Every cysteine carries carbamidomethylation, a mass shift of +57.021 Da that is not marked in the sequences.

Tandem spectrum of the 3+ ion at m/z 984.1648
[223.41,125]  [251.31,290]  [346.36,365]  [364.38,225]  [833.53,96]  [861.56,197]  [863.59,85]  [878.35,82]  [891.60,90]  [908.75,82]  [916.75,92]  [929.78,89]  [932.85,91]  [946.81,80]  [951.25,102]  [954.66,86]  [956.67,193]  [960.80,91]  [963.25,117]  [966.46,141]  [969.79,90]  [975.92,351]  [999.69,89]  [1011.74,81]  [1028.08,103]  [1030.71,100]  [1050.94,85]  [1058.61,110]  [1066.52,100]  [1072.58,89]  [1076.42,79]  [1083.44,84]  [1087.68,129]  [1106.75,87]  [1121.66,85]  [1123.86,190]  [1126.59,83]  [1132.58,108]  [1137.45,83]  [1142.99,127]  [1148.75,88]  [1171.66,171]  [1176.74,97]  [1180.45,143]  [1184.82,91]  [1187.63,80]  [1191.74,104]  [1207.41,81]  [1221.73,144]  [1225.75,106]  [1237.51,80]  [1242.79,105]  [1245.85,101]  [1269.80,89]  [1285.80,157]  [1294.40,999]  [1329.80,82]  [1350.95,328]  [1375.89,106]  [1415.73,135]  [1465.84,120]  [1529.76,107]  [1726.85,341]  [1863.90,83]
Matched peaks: b2 at 251.31 | y3 at 346.36 | b3 at 364.38 | y16++ or y25-H2O+++ at 932.85 | b17++ at 946.81 | y9 at 1058.61 | b10 at 1087.68 | y20++ at 1123.86 | y10 at 1171.66 | y21++ at 1180.45 | y22++ at 1245.85 | y23++ at 1294.40 | y24++ at 1350.95 | y12 at 1415.73 | y15 at 1726.85 | y16 at 1863.90
Candidates, best first:
  HLIPMIGPVEHPVDEDLTTSYMEKAK	strong, 90%
Calculated monoisotopic mass: 2949.4616 Da | Mass error: +3.7 ppm | Intensity explained: 42% | Bonds covered: 11 of 25 | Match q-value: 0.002 | Organism: Pogona vitticeps | Observed mass: 2949.473 Da

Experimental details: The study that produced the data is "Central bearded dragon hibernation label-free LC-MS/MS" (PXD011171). Sample source (organism): Pogona vitticeps. Tissue homogenized in RIPA buffer with protease inhibitors, trypsin digestion, nanoLC C18 60 min gradient, Orbitrap Fusion Lumos positive DDA, HCD with ion-trap MS2, label-free quantification, Mascot search. Enzyme: trypsin. Spectra from Orbitrap Fusion Lumos. Low-resolution MS/MS; allow 0.5 m/z on fragment masses.